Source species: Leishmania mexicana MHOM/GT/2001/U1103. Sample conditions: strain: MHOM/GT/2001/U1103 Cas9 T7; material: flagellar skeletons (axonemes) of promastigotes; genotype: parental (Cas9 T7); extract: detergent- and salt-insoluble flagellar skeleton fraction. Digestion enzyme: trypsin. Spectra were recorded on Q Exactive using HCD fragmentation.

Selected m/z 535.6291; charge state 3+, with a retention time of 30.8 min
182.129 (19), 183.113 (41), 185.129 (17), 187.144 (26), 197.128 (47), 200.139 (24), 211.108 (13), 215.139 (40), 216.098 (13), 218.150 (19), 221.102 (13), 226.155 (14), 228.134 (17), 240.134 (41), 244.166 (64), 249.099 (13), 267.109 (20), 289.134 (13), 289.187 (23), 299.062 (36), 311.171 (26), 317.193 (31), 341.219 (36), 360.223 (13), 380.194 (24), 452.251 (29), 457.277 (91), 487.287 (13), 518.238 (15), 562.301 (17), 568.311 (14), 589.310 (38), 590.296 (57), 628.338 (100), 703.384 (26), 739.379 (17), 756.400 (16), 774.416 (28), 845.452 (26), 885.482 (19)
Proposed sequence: QVLEHIAAASQPAAAK 99%
Mods: none | Mass error: -1.7 ppm | Bond coverage: 8 of 15 | Protein: Uncharacterized protein (LMXM_20_1470, E9AUT6) | Protein's organism: Leishmania mexicana | Observed mass: 1603.865 Da
Assignments:
457.277 y5
590.296 b5-NH3
240.134 internal PAA
589.310 b5-H2O
341.219 b3
452.251 b4-H2O
774.416 b7-NH3
311.171 internal PAAA
703.384 b6-NH3
845.452 b8-NH3
200.139 a2
380.194 internal LEH
289.187 y3
267.109 internal EH
218.150 y2
885.482 y10
228.134 b2
185.129 internal IA
568.311 y12(2+)
360.223 y4
249.099 internal EH-H2O
216.098 internal SQ
211.108 b2-NH3